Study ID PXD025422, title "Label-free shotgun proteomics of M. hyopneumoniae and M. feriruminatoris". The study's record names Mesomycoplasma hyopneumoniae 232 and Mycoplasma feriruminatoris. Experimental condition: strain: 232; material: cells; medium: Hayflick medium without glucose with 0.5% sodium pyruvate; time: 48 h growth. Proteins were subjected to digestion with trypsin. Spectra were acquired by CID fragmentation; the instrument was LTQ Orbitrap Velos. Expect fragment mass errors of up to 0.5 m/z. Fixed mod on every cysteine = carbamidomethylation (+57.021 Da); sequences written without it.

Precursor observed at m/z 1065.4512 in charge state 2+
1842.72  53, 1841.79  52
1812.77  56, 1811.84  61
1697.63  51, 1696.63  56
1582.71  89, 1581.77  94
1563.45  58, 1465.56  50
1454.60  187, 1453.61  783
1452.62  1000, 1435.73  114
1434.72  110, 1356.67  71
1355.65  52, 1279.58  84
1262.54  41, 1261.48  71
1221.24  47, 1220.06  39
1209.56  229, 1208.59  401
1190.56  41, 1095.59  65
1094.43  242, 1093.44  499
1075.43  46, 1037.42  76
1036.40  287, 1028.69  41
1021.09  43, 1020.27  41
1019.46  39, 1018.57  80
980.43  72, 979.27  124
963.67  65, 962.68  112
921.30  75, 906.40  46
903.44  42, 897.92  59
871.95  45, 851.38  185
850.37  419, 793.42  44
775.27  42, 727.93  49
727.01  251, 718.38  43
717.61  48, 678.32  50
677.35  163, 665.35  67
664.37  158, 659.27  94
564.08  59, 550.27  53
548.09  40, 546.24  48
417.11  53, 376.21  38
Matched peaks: 550.27 y4; 665.35 y5; 851.38 y7; 980.43 y8; 1094.43 y10; 1356.67 y12; 1453.61 y13; 1582.71 y14; 677.35 b6; 921.30 b8; 1036.40 b9; 1093.44 b10; 1279.58 b12; 1465.56 b14; 1842.72 b17; 897.92 y16-H2O++; 659.27 b6-H2O; 903.44 b8-H2O; 1075.43 b10-H2O; 1261.48 b12-H2O; 678.32 b6 iso1; 1095.59 y10 iso1; 1262.54 b12-H2O iso1; 1454.60 y13 iso1
Shortlist:
* GFIDDEPFDGGEGEN(+0.98)FDLR	0.55
* GFIDDEPFDGGEGENFDLR isolated at M+1	0.30
A deamidated peptide is hard to tell from a heavier isotope of the unmodified one.
From protein: Trigger factor (tig, Q601G9)
Protein positions: 172-190
Organism: Mesomycoplasma hyopneumoniae
Neutral mass: 2128.888 Da